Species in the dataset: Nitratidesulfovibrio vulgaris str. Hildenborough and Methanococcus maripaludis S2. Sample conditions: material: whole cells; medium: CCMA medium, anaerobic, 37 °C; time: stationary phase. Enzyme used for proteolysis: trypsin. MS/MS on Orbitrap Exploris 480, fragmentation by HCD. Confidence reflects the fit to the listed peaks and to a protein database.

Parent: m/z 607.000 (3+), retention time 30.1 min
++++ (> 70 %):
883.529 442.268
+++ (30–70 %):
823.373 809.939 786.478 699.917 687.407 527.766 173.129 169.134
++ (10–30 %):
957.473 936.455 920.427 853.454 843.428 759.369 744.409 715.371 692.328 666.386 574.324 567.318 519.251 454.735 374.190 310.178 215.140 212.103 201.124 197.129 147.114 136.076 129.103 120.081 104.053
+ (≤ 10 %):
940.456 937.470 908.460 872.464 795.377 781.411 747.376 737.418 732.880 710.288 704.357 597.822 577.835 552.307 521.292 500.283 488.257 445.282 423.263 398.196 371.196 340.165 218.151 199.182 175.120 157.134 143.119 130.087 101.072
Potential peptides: {"ISTM(ox)KDMLPVLEQVAK": "95%"}
PTMs: oxidation on M4
Formula: C79H139N19O25S2
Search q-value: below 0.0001
Organism: Nitratidesulfovibrio vulgaris
Precursor neutral mass: 1817.978 Da
Order taken from the database: T3-D6, Q13-V14
Fragment ions:
147.114 y1
218.151 y2
445.282 y4
574.324 y5
687.407 y6
786.478 y7
883.529 y8
442.268 y8++
809.939 y14++
853.454 y15++
201.124 b2
692.328 b6
823.373 b7
936.455 b8
129.103 y1-H2O
130.087 y1-NH3
759.369 b7-CH4SO
872.464 b8-CH4SO
173.129 a2
795.377 a7
908.460 a8
169.134 internal-PV-CO
197.129 internal-PV
371.196 internal-LEQ
488.257 internal-KDML
567.318 internal-PVLEQ
666.386 internal-PVLEQV
101.072 immonium Q
104.053 immonium M